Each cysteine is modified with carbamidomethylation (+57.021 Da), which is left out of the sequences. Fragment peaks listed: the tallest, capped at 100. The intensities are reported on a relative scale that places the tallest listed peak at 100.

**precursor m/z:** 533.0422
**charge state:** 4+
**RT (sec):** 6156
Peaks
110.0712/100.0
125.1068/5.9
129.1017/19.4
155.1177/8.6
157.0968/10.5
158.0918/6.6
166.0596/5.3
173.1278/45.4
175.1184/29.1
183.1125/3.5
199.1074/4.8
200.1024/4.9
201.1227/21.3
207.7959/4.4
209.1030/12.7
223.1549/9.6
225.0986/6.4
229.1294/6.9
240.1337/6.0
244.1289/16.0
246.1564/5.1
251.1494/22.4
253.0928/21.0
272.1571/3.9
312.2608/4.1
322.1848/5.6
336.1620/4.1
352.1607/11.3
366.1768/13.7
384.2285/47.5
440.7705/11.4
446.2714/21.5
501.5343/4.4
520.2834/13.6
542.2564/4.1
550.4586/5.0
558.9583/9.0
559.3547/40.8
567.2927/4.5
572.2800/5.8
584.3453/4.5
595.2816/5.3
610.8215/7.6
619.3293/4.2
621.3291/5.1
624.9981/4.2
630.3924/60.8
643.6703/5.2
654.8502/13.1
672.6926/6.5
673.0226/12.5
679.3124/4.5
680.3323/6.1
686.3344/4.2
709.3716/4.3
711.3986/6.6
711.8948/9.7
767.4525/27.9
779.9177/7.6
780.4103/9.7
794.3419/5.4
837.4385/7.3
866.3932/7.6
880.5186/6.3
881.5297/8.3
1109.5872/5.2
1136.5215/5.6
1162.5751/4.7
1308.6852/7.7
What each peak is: Imm-H at 110.0712; int. GV-28 at 129.1017; int. GV at 157.0968; y1-17 at 158.0918; a2 at 173.1278; y1 at 175.1184; b2-18 at 183.1125; int. AQ at 200.1024; b2 at 201.1227; int. HA at 209.1030; int. HL-28 at 223.1549; int. DH-28 at 225.0986; y2-17 at 229.1294; b3-18 at 240.1337; int. SGV at 244.1289; y2 at 246.1564; int. HL at 251.1494; int. DH at 253.0928; int. ALS at 272.1571; int. HLA at 322.1848; int. VDH at 352.1607; int. DHL at 366.1768; y7^2 at 384.2285; y8^2 at 440.7705; y4 at 446.2714; y14^3 at 520.2834; y5 at 559.3547; y11-17^2 at 610.8215; y11^2 at 619.3293; y6 at 630.3924; y18^3 at 643.6703; y12^2 at 654.8502; y19^3 at 672.6926; y19^3 isotope at 673.0226; y13^2 at 711.3986; y13^2 isotope at 711.8948; y7 at 767.4525; y14^2 at 779.9177; y15^2 at 837.4385; y10 at 1109.5872; y12 at 1308.6852
Candidate sequences: {"LSGVVDHLAQNDLHALSLAR": "99%"}
Molecular formula: C92H153N29O29; Mass error: +0.4 ppm; Backbone bonds with an ion: 15 of 19; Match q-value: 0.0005; Precursor neutral mass: 2128.140 Da; Order taken from the database: G3-V5, N11-D12, S17-L18

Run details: The digest was prepared with trypsin. Recorded with HCD fragmentation (instrument: Q Exactive).